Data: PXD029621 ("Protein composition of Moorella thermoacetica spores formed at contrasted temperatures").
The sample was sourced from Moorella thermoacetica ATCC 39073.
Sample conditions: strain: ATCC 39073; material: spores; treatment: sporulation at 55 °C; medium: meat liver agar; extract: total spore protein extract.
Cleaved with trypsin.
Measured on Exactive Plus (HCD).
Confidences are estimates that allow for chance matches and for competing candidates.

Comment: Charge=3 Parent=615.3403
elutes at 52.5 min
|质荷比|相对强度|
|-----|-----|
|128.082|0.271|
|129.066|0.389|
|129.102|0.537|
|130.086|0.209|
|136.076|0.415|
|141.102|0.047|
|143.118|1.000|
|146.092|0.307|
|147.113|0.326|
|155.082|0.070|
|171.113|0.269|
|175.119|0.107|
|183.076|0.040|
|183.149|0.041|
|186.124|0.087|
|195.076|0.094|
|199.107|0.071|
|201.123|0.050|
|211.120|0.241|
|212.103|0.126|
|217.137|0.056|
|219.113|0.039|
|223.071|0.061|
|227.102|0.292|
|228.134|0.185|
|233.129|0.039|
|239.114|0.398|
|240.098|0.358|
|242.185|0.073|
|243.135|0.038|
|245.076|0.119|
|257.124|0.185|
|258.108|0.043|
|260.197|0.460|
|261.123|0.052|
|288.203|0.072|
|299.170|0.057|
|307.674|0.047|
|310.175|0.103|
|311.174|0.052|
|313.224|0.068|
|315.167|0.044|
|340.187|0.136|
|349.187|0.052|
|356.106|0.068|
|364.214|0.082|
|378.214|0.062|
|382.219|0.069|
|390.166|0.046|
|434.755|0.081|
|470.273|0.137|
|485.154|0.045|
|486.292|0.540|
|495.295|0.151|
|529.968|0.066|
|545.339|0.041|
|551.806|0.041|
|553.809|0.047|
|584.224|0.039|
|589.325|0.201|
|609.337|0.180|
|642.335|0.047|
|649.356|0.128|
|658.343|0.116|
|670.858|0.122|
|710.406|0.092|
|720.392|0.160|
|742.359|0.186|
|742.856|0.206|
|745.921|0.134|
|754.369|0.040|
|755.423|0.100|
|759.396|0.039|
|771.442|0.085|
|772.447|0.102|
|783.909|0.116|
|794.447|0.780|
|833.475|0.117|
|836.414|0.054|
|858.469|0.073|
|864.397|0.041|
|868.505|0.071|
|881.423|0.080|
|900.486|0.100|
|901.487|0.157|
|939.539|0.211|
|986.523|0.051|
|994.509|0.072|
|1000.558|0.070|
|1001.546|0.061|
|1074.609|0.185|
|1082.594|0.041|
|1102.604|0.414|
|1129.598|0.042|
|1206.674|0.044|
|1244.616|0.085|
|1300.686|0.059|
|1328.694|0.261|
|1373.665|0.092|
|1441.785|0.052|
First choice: QQPAGRPYILAYPELK 99%
Chemical formula: C86H134N22O23
Explained intensity: 43%
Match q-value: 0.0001
Observed mass: 1842.999 Da
Residues the ladder does not order: G5-R6, P7-I9, P13-E14
Marked peaks:
mz,ion
129.102,y1-H2O+
130.086,y1-NH3+
136.076,imm. Y
147.113,y1+
239.114,b2-H2O+
240.098,b2-NH3+
242.185,y2-H2O+
257.124,b2+
260.197,y2+
340.187,int PEL
382.219,int PAGR
390.166,int YPE
486.292,y4+
529.968,y14+++
553.809,b10-H2O++
589.325,b11-H2O++
609.337,p-H2O+++
642.335,int PAGRPY
649.356,y5+
670.858,b12-H2O++
710.406,y12++
720.392,y6+
745.921,y13++
783.909,b14-H2O++
794.447,y14++
833.475,y7+
858.469,y15++
881.423,b8-NH3+
994.509,b9-NH3+
1206.674,y10+
Apparently also in the isolation window: GLGIQEDEVELYGKYK [z=3] - b2+ 171.113, b3+ 228.134, y2+ 310.175, y4+ 495.295, y6+ 771.442, y7+ 900.486